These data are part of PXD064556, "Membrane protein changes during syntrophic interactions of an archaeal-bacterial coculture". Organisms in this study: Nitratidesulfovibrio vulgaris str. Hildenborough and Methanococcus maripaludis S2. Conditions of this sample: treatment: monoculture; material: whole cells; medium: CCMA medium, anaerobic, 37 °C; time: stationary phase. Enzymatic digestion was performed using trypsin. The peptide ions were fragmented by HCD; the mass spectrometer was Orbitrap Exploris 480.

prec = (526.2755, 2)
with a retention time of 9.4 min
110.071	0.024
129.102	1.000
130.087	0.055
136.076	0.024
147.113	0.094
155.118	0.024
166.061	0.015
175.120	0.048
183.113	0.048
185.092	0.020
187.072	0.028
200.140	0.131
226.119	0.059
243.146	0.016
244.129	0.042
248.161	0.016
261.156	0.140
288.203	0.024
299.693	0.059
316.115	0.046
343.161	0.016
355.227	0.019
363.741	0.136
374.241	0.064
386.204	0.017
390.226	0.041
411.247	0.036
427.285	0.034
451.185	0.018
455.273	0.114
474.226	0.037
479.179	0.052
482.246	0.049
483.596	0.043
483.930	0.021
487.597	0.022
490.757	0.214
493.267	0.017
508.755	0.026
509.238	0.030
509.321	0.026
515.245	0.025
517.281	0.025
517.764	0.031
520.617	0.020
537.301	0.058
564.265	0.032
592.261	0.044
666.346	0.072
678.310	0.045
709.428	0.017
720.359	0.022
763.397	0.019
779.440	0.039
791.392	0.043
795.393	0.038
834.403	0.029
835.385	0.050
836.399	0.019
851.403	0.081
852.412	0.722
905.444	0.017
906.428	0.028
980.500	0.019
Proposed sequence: AKGEEYLNK
Posterior probability: 80%
Alternatives: AKGEEYINK 15%
The I/L forms fit the peaks equally well.
Explained peaks (first sequence):
m/z 129.102: y(1)-H2O
m/z 130.087: y(1)-NH3
m/z 136.076: Imm-Y
m/z 147.113: y(1)
m/z 183.113: b(2)-NH3
m/z 185.092: b(4)-NH3^2
m/z 187.072: int GE
m/z 200.140: b(2)
m/z 243.146: y(2)-H2O
m/z 244.129: y(2)-NH3
m/z 261.156: y(2)
m/z 316.115: int GEE
m/z 374.241: y(3)
m/z 386.204: b(4)
m/z 479.179: int GEEY
m/z 482.246: y(8)-NH3^2
m/z 490.757: y(8)^2
m/z 515.245: b(5)
m/z 517.764: precursor-NH3^2
m/z 537.301: y(4)
m/z 666.346: y(5)
m/z 678.310: b(6)
m/z 763.397: a(7)
m/z 791.392: b(7)
m/z 795.393: y(6)
m/z 834.403: y(7)-H2O
m/z 835.385: y(7)-NH3
m/z 852.412: y(7)
m/z 905.444: b(8)
m/z 980.500: y(8)